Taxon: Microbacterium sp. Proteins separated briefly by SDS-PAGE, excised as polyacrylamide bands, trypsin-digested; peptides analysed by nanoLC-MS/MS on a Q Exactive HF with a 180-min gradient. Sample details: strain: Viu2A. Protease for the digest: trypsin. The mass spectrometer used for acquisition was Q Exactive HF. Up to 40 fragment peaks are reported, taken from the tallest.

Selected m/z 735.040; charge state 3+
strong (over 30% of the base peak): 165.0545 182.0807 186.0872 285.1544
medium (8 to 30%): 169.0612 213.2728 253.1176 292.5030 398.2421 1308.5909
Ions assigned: y1 = 182.0807 | b2 = 186.0872 | b3 = 285.1544 | b4 = 398.2421 | y2 = 253.1176 | b2-17 = 169.0612
Peptide: GQVIVKPGSVTPHTDFEGTAY
Certainty: 0.90
Alternatives: nothing close
Modifications: none
Molecular formula: C99H151N25O32
Explained intensity: 77%
Cleavages seen: 5 of 20
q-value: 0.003
Specificity: one end was not made by the enzyme